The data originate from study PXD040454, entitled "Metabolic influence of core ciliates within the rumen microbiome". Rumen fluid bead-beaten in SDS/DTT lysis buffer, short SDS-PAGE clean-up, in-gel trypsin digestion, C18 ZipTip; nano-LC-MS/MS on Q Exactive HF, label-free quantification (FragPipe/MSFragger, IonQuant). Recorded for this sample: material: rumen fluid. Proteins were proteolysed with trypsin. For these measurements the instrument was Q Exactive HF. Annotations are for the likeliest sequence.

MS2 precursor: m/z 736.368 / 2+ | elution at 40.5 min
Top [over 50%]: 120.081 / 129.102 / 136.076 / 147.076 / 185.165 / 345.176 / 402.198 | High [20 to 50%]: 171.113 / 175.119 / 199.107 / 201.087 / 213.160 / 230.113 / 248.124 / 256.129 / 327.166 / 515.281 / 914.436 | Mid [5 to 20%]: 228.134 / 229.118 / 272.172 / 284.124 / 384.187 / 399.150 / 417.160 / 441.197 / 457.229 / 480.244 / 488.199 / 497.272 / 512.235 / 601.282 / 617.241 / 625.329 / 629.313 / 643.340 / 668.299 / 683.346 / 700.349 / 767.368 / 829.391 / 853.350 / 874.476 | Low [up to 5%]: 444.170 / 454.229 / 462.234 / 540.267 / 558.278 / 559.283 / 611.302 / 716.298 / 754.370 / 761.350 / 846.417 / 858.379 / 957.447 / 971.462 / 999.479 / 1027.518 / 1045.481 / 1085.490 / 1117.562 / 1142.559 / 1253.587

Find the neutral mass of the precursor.
M = (m/z − 1.00728) × 2 = 1470.721 Da.

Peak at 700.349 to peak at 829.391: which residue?
It works out to 129.042, which fits glutamate (E) (residue mass 129.043).

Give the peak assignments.
| m/z | ion |
|---|---|
| 147.076 | y1 +Q |
| 248.124 | y2 +T |
| 345.176 | y3 +P |
| 402.198 | y4 +G |
| 515.281 | y5 +L |
| 643.340 | y6 +Q |
| 213.160 | b2 +VI |
| 457.229 | b4 +DE |
| 558.278 | b5 +T |
| 629.313 | b6 +A |
| 700.349 | b7 +A |
| 829.391 | b8 +E |
| 957.447 | b9 +Q |
| 230.113 | y2-H2O |
| 327.166 | y3-H2O |
| 384.187 | y4-H2O |
| 497.272 | y5-H2O |
| 625.329 | y6-H2O |
| 754.370 | y7-H2O |
| 540.267 | b5-H2O |
| 611.302 | b6-H2O |
| 185.165 | a2 |
| 171.113 | int. LG |
| 199.107 | int. PT |
| 201.087 | int. AE |
| 229.118 | int. ID |
| 256.129 | int. GPT |
| 417.160 | int. DETA |

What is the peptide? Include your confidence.
VIDETAAEQLGPTQ (prob. 0.99)

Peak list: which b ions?
b2, b4, b5, b6, b7, b8 and b9.